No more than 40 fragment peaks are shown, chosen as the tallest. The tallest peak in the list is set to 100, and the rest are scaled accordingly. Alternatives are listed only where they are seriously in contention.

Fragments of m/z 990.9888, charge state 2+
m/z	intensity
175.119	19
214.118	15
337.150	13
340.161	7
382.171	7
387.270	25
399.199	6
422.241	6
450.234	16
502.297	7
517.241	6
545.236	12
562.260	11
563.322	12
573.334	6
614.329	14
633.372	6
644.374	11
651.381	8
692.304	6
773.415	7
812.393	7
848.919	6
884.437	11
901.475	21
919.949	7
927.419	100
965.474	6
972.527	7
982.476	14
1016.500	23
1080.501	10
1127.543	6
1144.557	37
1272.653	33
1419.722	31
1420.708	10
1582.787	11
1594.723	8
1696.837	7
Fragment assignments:
175.119,y1
214.118,b3
382.171,b5-NH3
387.270,y3
399.199,b5
502.297,y4
545.236,b6-NH3
562.260,b6
573.334,y5
644.374,y6
692.304,b7-NH3
773.415,y7
848.919,y14++
884.437,y15++
901.475,y8
919.949,y16++
965.474,b9
982.476,precursor-NH3++
1016.500,y9
1080.501,b10
1127.543,y10-NH3
1144.557,y10
1272.653,y11
1419.722,y12
1582.787,y13
1594.723,b15
1696.837,y14
Match: AAAANYFKQDQEAADLVR (firm)
Modifications: none
Formula: C86H133N25O29
Calculated mass: 1979.9701 Da
Bond coverage: 15 of 17

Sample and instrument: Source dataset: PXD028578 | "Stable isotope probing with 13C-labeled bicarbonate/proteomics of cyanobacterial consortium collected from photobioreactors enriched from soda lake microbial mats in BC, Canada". The sample comes from Phormidium sp. OSCR. Recorded for this sample: material: cell pellet; treatment: 13C-bicarbonate (2% 13C); setting: stirred photobioreactor, 16:8 h light:dark. The proteins were cleaved with trypsin. Recorded with HCD fragmentation (instrument: Q Exactive).